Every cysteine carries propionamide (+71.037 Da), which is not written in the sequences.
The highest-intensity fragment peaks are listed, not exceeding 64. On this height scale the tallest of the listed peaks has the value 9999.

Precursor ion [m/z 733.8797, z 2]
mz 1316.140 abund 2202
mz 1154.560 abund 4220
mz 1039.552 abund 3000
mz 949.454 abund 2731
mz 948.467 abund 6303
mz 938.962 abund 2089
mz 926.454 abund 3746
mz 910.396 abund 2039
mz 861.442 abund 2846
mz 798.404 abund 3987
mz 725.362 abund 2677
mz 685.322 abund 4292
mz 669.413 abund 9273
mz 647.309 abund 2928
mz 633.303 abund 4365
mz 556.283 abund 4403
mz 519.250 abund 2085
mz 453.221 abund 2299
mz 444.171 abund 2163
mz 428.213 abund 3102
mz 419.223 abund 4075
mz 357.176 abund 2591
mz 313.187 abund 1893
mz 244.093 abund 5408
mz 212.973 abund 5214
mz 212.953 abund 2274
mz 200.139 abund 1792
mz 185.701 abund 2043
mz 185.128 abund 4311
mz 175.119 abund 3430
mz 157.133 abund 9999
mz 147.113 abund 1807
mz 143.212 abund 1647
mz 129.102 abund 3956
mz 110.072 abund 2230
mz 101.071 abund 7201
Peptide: ALQDLQLEHGSQK
Estimated confidence: highly likely
Formula: C62H103N19O22
Error: -5.2 ppm
Share of listed intensity explained: 59%
Backbone bonds with an ion: 9 of 12
Protein: Leucine zipper transcription factor-like protein 1 (LZTFL1, Q3ZBL4)
Protein's organism: Bos taurus
Precursor neutral mass: 1465.745 Da
Order not fixed by the main ion series: A1-L2, G10-Q12
Annotation: 101.071 (imm(Q)); 110.072 (imm(H)); 129.102 (y1-H2O); 147.113 (y1); 157.133 (a2); 185.128 (b2); 244.093 (internal QD); 313.187 (b3); 357.176 (internal LQD); 419.223 (y4); 428.213 (b4); 556.283 (y5); 633.303 (y11-NH3^2); 685.322 (y6); 725.362 (prec-NH3^2); 798.404 (y7); 926.454 (y8); 1039.552 (y9); 1154.560 (y10)
Likely co-fragmented peptide: STGSWSTLQTQDR, charge 2, m/z 733.85; its peaks: 175.119 (y1); 519.250 (y4); 647.309 (y5); 861.442 (y7); 948.467 (y8)

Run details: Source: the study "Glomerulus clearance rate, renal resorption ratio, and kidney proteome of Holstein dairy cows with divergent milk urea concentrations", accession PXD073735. This one is from Bos taurus. Experimental condition: strain: German Holstein; material: kidney cortex and medulla; medium: total mixed ration, 15% crude protein. The protein sample was treated with trypsin for digestion. The mass spectrometer was Q Exactive HF.